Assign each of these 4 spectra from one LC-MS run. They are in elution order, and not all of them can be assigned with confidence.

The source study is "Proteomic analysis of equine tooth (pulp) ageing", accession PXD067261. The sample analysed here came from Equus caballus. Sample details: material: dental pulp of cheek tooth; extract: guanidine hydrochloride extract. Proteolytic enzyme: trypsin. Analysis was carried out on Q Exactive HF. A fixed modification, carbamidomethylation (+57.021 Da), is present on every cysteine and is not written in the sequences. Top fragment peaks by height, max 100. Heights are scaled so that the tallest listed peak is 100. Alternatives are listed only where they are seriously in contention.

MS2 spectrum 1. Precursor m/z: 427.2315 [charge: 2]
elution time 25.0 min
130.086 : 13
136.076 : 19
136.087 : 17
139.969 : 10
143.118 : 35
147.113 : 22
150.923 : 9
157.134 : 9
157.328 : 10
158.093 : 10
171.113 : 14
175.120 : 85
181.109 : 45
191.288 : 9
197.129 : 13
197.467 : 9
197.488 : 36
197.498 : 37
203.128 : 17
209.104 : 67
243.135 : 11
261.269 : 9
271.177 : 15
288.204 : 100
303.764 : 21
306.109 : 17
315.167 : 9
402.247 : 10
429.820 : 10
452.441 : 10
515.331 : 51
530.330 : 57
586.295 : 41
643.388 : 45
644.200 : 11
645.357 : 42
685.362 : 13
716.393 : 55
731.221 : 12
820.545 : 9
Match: HADLEIR, probability 0.85; none of these, probability 0.15
Calculated monoisotopic mass: 852.4454 Da; Matched intensity: 47%; Bond coverage: 5 of 6; Protein: Major vault protein (MVP, F6Q698); Neutral mass: 852.448 Da
Peak identities: 158.093 is y1-NH3, 175.120 is y1, 181.109 is a2, 209.104 is b2, 243.135 is LE internal, 271.177 is y2-NH3, 288.204 is y2, 530.330 is y4, 645.357 is y5, 716.393 is y6

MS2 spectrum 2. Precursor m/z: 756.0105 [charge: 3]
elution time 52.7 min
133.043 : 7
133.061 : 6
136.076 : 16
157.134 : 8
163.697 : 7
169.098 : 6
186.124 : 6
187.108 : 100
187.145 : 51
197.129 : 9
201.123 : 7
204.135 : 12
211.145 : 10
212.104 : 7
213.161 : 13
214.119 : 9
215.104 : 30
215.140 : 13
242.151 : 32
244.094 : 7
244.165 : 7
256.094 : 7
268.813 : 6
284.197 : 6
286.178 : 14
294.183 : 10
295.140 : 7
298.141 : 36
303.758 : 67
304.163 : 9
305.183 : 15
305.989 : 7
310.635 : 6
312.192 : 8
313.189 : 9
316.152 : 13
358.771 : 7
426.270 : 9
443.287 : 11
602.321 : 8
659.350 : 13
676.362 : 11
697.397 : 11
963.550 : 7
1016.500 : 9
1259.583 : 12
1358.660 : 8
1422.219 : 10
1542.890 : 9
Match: no confident match
Neutral mass: 2265.010 Da

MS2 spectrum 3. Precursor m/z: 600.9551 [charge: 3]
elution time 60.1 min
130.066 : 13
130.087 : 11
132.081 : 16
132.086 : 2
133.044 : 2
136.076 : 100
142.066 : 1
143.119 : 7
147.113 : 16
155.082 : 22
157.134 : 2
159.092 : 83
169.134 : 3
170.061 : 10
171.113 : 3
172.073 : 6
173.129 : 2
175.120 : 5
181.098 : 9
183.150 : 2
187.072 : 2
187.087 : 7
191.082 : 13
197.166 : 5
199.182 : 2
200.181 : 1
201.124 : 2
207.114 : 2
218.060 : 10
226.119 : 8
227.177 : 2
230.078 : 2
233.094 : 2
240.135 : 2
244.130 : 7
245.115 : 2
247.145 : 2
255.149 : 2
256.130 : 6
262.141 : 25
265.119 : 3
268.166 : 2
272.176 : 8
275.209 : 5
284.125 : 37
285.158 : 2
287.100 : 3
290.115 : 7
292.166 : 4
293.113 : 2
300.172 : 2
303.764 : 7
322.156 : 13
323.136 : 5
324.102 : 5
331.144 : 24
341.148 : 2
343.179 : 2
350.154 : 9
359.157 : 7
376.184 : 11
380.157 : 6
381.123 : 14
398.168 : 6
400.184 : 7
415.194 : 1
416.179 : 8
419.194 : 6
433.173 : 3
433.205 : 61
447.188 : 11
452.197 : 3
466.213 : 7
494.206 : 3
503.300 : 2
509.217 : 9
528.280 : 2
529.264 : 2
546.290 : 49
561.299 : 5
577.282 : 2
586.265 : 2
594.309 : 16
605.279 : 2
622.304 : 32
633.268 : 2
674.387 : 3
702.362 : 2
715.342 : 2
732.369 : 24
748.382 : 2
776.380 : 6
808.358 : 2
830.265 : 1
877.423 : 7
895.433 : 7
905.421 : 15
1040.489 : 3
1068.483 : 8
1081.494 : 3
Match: KYCGLPGEYWLGNDK at M+1, probability 0.90
Calculated monoisotopic mass: 1798.8349 Da; Matched intensity: 79%; Bond coverage: 13 of 14; Neutral mass: 1799.843 Da (M+1 peak)
Peak identities: 130.087 is y1-NH3, 133.044 is imm(C(cam)), 136.076 is imm(Y), 143.119 is GL-CO internal, 147.113 is y1, 155.082 is PG internal, 159.092 is imm(W), 171.113 is GL internal, 172.073 is GN internal, 187.072 is GE internal, 218.060 is CG internal, 230.078 is ND internal, 244.130 is y2-H2O, 245.115 is y2-NH3, 262.141 is y2, 265.119 is EY-CO internal, 268.166 is GLP internal, 272.176 is WL-CO internal, 284.125 is PGE internal, 285.158 is LGN internal, 287.100 is GND internal, 292.166 is b2, 293.113 is EY internal, 300.172 is WL internal, 322.156 is YW-CO internal, 324.102 is YC internal, 331.144 is CGL internal, 350.154 is YW internal, 359.157 is y3-NH3, 376.184 is y3, 381.123 is YCG internal, 400.184 is LGND internal, 415.194 is y4-H2O, 416.179 is y4-NH3, 433.205 is y4, 447.188 is PGEY internal, 452.197 is b3, 494.206 is YCGL internal, 509.217 is b4, 528.280 is y5-H2O, 529.264 is y5-NH3, 546.290 is y5, 594.309 is a5, 605.279 is b5-NH3, 622.304 is b5, 633.268 is PGEYW internal, 715.342 is y6-NH3, 732.369 is y6, 748.382 is a7, 776.380 is b7, 877.423 is y7-H2O, 895.433 is y7, 905.421 is b8, 1040.489 is a9, 1068.483 is b9, 1081.494 is y9

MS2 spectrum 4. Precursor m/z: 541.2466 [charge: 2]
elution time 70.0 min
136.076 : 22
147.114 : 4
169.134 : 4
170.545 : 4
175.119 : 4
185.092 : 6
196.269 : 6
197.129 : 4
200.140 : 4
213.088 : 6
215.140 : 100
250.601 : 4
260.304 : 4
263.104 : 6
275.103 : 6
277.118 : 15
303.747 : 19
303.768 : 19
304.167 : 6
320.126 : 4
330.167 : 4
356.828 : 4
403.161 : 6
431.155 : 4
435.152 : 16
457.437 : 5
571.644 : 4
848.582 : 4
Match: unidentified
Neutral mass: 1080.479 Da